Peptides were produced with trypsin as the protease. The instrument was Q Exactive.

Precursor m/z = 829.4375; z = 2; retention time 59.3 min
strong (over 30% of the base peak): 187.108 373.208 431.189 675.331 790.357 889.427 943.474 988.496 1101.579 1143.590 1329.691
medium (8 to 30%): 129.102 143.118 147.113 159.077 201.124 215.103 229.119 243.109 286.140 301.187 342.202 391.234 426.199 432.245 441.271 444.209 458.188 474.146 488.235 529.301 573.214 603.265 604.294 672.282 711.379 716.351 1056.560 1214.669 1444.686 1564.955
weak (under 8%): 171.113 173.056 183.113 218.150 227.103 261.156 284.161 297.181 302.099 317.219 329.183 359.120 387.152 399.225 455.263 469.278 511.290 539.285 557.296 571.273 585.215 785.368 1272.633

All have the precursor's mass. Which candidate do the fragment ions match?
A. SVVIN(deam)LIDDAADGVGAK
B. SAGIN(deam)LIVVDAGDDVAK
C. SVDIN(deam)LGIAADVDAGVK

B

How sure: almost certain
Annotation:
y(10)	988.496
y(11)	1101.579
y(13)	1329.691
y(9)	889.427
y(8)	790.357
y(7)	675.331
internal-VD-CO	187.108
a(4)	301.187
internal-GI-CO	143.118
y(12)	1214.669
y(6)	604.294
y(4)	432.245
b(2)	159.077
internal-VD	215.103
internal-IN(deam)L	342.202
internal-N(deam)LIV	441.271
b(5)	444.209
b(5)-H2O	426.199
internal-GIN(deam)	286.140
y(1)-H2O	129.102
internal-IN(deam)	229.119
y(1)	147.113
a(6)	529.301
y(2)-NH3	201.124
y(2)	218.150
y(3)	317.219
b(4)	329.183
internal-GDDV	387.152
b(6)-H2O	539.285
internal-GIN(deam)L	399.225
b(6)	557.296
internal-GD	173.056
internal-GI	171.113
internal-DAGD	359.120